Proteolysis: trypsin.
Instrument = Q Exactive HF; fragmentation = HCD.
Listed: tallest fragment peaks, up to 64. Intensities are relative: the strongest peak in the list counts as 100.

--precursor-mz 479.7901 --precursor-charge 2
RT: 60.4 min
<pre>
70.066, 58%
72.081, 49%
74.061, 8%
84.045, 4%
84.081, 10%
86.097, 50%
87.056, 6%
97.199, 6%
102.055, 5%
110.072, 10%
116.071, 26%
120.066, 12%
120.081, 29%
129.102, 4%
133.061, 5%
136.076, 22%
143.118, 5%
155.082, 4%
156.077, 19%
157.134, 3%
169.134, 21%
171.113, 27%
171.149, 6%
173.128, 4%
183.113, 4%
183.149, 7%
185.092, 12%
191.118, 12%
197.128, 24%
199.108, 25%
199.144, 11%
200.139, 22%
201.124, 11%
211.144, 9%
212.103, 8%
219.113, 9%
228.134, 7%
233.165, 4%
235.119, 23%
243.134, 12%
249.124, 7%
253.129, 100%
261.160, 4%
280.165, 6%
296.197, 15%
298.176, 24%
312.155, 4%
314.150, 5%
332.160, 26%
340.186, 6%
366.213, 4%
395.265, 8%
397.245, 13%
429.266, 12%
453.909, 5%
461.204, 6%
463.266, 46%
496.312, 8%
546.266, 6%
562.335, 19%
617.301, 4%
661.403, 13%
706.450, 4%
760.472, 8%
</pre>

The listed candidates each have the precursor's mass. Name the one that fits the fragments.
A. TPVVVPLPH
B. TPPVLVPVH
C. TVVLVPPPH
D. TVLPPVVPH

TPVVVPLPH, listed as A. Count the b and y ions that match: 13 for A, 4 for B, 5 for C and 5 for D.

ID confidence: 99%
What each peak is: 70.07 is Imm-P, 72.08 is Imm-V, 74.06 is a1, 86.10 is Imm-L/I, 110.07 is Imm-H, 156.08 is y1, 169.13 is int(PV-CO), 171.11 is a2, 171.15 is int(VV-CO), 183.15 is int(PL-CO), 197.13 is int(PV), 199.11 is b2, 199.14 is int(VV), 211.14 is int(PL), 235.12 is y2-H2O, 253.13 is y2, 280.17 is b3-H2O, 296.20 is int(PVV), 298.18 is b3, 366.21 is y3, 395.27 is int(PVVV), 397.25 is b4, 429.27 is y8 2+, 463.27 is y4, 496.31 is b5, 562.34 is y5, 661.40 is y6, 706.45 is b7, 760.47 is y7